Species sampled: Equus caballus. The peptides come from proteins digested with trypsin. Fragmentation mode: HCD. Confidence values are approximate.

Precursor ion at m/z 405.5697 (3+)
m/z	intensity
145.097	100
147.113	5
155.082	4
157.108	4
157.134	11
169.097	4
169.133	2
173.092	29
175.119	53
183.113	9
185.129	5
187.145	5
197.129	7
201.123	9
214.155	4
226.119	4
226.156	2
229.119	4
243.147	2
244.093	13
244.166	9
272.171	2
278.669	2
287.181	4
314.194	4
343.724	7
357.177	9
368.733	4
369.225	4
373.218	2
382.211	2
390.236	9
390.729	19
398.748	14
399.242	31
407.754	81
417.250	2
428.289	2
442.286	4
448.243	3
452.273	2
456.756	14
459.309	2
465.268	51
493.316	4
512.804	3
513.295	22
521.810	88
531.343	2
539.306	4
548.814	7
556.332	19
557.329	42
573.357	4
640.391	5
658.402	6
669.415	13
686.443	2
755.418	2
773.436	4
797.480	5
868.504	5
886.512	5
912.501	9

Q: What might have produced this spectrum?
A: TALDQINKRR
Confidence in the match: very high, 99%

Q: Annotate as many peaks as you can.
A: y1 = 175.119 | y4 = 573.357 | y4^2+ = 287.181 | y5 = 686.443 | y5^2+ = 343.724 | y6^2+ = 407.754 | y7^2+ = 465.268 | y8^2+ = 521.810 | y9^2+ = 557.329 | b2 = 173.092 | y1-H2O = 157.108 | y2-NH3 = 314.194 | y3-NH3 = 442.286 | y4-NH3 = 556.332 | y4-NH3^2+ = 278.669 | y5-NH3 = 669.415 | y6-NH3 = 797.480 | y6-NH3^2+ = 399.242 | y7-NH3 = 912.501 | y7-NH3^2+ = 456.756 | y8-H2O^2+ = 512.804 | y8-NH3^2+ = 513.295 | y9-NH3^2+ = 548.814 | b2-H2O = 155.082 | a2 = 145.097 | int AL-CO = 157.134 | int AL = 185.129 | int LD-CO = 201.123 | int LD = 229.119 | int NK = 243.147 | int DQ = 244.093 | int LDQ = 357.177

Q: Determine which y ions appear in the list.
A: y1, y4, y5, y6, y7, y8 and y9.

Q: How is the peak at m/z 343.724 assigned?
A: The ion y5^2+ gives the peak at m/z 343.724; it corresponds to the last 5 residues (INKRR), charge 2+.

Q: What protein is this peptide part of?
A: Histidine-rich glycoprotein (hrg, A0A915VF08), residues 36 to 45.